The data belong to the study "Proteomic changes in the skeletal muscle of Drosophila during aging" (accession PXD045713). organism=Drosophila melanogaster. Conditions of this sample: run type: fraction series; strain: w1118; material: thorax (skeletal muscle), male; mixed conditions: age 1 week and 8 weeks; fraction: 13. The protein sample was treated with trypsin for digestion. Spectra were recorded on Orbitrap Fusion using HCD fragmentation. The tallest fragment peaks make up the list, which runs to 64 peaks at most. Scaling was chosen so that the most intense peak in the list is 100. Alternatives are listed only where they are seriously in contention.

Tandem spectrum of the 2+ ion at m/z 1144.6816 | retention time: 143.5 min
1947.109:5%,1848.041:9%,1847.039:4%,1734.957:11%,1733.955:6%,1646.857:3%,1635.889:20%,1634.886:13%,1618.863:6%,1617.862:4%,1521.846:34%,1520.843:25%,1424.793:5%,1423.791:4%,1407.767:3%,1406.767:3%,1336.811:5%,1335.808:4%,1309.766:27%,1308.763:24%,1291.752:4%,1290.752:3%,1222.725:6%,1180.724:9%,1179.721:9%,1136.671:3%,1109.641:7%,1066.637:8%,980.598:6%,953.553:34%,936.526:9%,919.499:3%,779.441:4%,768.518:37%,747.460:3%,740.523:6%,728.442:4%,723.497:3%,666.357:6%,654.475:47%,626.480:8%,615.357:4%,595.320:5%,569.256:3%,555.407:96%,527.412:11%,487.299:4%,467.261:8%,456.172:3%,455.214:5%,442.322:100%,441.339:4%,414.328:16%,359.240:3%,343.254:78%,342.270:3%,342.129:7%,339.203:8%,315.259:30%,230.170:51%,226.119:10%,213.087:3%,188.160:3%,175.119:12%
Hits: {"[TMT6plex]-LVLVNPDELLPQLQQALR": "very strong"}
Mods: a TMT 6/10/11-plex tag on the N-terminus | Calculated mass: 2287.3467 Da | Mass error: +0.9 ppm | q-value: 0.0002 | Protein: Cullin-associated NEDD8-dissociated protein 1 (Cand1, Q9VKY2) | Residues: 974-991 | Organism: Drosophila melanogaster | Precursor neutral mass: 2287.349 Da | Residues the ladder does not order: P11-Q12, A16-L17
Assigned peaks: 175.119 y1, 213.087 int PD, 226.119 int PQ, 230.170 intact tag, 315.259 a1, 339.203 int LPQ, 342.129 int PDE, 343.254 b1, 359.240 y3, 414.328 a2, 442.322 b2, 455.214 int PDEL, 456.172 int NPDE, 467.261 int PQLQ, 487.299 y4, 527.412 a3, 555.407 b3, 595.320 int PQLQQ, 615.357 y5, 626.480 a4, 654.475 b4, 666.357 int PQLQQA, 728.442 y6, 740.523 a5, 768.518 b5, 936.526 y8-17, 953.553 y8, 980.598 b7, 1066.637 y9, 1109.641 b8, 1179.721 y10, 1180.724 y10+i, 1222.725 b9, 1290.752 y11-18, 1291.752 y11-18+i, 1308.763 y11, 1309.766 y11+i, 1335.808 b10, 1336.811 b10+i, 1406.767 y12-17, 1407.767 y12-17+i, 1423.791 y12, 1424.793 y12+i, 1520.843 y13, 1521.846 y13+i, 1617.862 y14-17, 1618.863 y14-17+i, 1634.886 y14, 1635.889 y14+i, 1733.955 y15, 1734.957 y15+i, 1847.039 y16, 1848.041 y16+i